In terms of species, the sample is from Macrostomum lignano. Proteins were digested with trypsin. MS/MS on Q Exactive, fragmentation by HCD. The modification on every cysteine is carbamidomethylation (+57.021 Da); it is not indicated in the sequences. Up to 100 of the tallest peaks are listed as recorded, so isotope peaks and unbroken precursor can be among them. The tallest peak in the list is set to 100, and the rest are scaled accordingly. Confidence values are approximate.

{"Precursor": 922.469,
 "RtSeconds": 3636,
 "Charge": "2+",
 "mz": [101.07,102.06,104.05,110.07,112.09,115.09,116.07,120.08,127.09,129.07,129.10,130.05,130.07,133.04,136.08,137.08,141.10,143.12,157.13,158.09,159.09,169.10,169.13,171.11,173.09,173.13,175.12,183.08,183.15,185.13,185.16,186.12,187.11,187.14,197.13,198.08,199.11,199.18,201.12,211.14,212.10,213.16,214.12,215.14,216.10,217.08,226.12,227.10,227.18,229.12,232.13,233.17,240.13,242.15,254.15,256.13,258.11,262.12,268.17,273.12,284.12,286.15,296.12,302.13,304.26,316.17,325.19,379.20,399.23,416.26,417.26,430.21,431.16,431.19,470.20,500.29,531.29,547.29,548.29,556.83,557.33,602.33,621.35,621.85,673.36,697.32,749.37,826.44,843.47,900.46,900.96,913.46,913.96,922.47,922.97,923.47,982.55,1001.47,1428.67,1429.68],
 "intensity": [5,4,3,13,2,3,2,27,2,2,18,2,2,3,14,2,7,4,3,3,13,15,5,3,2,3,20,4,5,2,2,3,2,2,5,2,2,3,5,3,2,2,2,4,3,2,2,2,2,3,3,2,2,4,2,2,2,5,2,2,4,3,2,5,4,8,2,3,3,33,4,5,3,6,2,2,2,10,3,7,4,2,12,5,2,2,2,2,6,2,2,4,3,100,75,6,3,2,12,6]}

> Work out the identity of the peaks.
precursor²⁺ at 922.47 | precursor²⁺ M+1 at 922.97 | y3 at 416.26 | y1 at 175.12 | imm. W at 159.09 | y11²⁺ at 621.35 | b13 at 1428.67 | y10²⁺ at 556.83 | precursor²⁺ M+2 at 923.47 | b13 M+1 at 1429.68 | y8 at 843.47 | b3 at 302.13 | imm. Q at 101.07 | y11²⁺ M+1 at 621.85 | precursor-H2O²⁺ at 913.46 | int(GLA) at 242.15 | b2-H2O at 183.08 | y10²⁺ M+1 at 557.33 | b3-H2O at 284.12 | a1 at 102.06 | y3 M+1 at 417.26 | precursor-H2O²⁺ M+1 at 913.96 | y1-NH3 at 158.09 | y2-NH3 at 286.15 | y3-NH3 at 399.23 | y9-NH3 at 982.55 | int(WDE) at 431.16 | y4 at 531.29 | b4-H2O at 470.20 | a2 at 173.09 | b8 at 1001.47 | y6 at 673.36 | imm. R-NH3 at 112.09 | int(AAD) at 258.11 | y9²⁺ at 500.29 | b1 at 130.05 | y5 at 602.33 | y8-NH3 at 826.44

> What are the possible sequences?
[+42.0106]-SATWDEIRGLAADLQR - confident

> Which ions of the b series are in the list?
b1, b3, b8 and b13.

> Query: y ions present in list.
y1, y3, y4, y5, y6, y8, y9, y10 and y11.

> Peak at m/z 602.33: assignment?
The peak at m/z 602.33 belongs to y5, i.e. the last 5 residues (ADLQR), charge 1+.